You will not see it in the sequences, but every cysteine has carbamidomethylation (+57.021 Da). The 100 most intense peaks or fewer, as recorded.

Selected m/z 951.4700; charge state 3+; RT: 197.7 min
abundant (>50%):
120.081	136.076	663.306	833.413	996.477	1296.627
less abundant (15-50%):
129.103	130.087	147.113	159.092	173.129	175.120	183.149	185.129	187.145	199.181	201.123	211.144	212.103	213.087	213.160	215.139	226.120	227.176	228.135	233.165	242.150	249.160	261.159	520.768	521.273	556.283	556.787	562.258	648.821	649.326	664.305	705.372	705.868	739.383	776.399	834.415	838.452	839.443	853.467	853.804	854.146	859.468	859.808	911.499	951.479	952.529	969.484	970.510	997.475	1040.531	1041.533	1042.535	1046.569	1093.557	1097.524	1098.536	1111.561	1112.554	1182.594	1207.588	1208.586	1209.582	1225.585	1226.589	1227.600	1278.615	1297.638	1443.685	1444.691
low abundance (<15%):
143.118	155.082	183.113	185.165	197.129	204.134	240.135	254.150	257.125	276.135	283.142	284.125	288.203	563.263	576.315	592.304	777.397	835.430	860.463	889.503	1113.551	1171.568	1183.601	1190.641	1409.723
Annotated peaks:
m/z 175.120: y1 +R
m/z 562.258: y5
m/z 663.306: y6 +T
m/z 776.399: y7 +L
m/z 833.413: y8 +G
m/z 996.477: y9 +Y
m/z 1097.524: y10 +T
m/z 1225.585: y11 +Q
m/z 1443.685: y13 +FA
m/z 211.144: b2 +PL
m/z 576.315: b5 +HLD
m/z 739.383: b6 +Y
m/z 838.452: b7 +V
m/z 969.484: b8 +M
m/z 1040.531: b9 +A
m/z 520.768: b9^2
m/z 1111.561: b10 +A
m/z 556.283: b10^2
m/z 1182.594: b11 +A
m/z 1296.627: b12 +N
m/z 648.821: b12^2
m/z 1409.723: b13 +L
m/z 705.372: b13^2
m/z 1207.588: y11-H2O
m/z 1093.557: b10-H2O
m/z 1278.615: b12-H2O
m/z 183.149: a2
m/z 951.479: prec^3
m/z 187.145: internal-LT-CO
m/z 197.129: internal-LT-H2O
m/z 215.139: internal-LT
m/z 228.135: internal-NL
m/z 233.165: internal-LF-CO
m/z 257.125: internal-AAN
m/z 261.159: internal-LF
m/z 120.081: imm F
m/z 136.076: imm Y
m/z 521.273: b9^2 isotope
m/z 556.787: b10^2 isotope
m/z 563.263: y5 isotope
m/z 649.326: b12^2 isotope
m/z 664.305: y6 isotope
m/z 705.868: b13^2 isotope
m/z 777.397: y7 isotope
m/z 834.415: y8 isotope
m/z 997.475: y9 isotope
m/z 1041.533: b9 isotope
m/z 1042.535: b9 2nd isotope
m/z 1098.536: y10 isotope
m/z 1183.601: b11 isotope
m/z 1208.586: y11-H2O isotope
m/z 1209.582: y11-H2O 2nd isotope
m/z 1226.589: y11 isotope
m/z 1227.600: y11 2nd isotope
m/z 1297.638: b12 isotope
m/z 1444.691: y13 isotope
ID: PLHLDYVMAAANLFAQTYGLTGSQDR
Reliability: 99%
Modifications: none
Formula: C127H194N34O39S
Monoisotopic mass: 2851.3963 Da
Intensity explained: 68%
Backbone bonds with an ion: 18 of 25
From protein: Ubiquitin-like modifier-activating enzyme 1 (UBA1, P22314)
Protein's organism: Homo sapiens
Order taken from the database: P1-L2, H3-D5, F14-A15, G22-D25

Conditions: The specimen is from Homo sapiens. Recorded for this sample: run type: fraction series; strain: HEK293; material: cells; dose: 250 µg peptide; fraction: 04. Frag. method: HCD.